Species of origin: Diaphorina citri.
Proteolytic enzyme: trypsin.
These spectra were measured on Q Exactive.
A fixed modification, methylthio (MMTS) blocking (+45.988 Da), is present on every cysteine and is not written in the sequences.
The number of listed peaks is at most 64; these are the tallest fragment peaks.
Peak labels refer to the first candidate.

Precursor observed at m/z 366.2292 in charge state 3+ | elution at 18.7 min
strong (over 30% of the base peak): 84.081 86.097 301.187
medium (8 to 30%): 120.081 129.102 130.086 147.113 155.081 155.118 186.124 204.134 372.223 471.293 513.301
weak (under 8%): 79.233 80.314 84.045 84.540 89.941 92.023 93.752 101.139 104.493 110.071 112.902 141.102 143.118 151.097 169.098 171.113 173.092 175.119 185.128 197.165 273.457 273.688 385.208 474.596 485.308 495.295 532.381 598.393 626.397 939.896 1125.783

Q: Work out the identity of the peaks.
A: y(1) +K = 147.113; y(2) +G = 204.134; y(3) +P = 301.187; y(3)^2 = 151.097; y(4) +A = 372.223; y(5) +V = 471.293; b(5) = 513.301; y(1)-H2O = 129.102; y(1)-NH3 = 130.086; y(2)-H2O = 186.124; b(5)-H2O = 495.295; a(5) = 485.308; internal AP-CO = 141.102; internal VA-CO = 143.118; internal PG = 155.081; internal AP = 169.098; internal VA = 171.113; internal IA = 185.128; internal IAEA = 385.208; Imm-E-H2O = 84.045; Imm-K-NH3 = 84.081; Imm-L/I = 86.097

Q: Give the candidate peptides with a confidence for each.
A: KIAEAIVAPGK
Posterior probability: 99%
Close rivals: nothing close

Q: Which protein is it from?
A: fructose-bisphosphate aldolase (LOC103518161, A0A3Q0JFN1), residues 18 to 28.